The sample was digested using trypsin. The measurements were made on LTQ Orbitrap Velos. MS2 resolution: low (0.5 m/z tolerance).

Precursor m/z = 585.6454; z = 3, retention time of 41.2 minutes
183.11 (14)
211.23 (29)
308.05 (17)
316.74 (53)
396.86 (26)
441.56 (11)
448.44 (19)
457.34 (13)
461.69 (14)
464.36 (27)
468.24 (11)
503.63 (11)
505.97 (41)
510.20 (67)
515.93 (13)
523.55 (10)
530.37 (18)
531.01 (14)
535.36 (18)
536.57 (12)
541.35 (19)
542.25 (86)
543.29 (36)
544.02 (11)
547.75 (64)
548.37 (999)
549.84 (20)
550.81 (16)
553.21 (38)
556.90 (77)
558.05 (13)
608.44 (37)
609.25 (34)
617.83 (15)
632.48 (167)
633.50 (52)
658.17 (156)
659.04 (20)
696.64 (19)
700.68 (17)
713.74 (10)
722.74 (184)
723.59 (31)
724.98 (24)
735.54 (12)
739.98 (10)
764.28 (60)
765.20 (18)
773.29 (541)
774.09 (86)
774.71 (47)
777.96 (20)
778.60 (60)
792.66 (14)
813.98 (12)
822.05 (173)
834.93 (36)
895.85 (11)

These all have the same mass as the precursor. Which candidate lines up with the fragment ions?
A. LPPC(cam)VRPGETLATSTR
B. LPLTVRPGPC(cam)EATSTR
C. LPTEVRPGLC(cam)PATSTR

C

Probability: 0.99
Assigned peaks: {"548.37": "y15+++", "773.29": "y14++", "722.74": "y13++", "632.48": "y6", "658.17": "y12++", "542.25": "y15-H2O+++", "316.74": "y6++", "633.50": "y6 iso1", "608.44": "y11++", "211.23": "b2", "464.36": "y4", "396.86": "y7++"}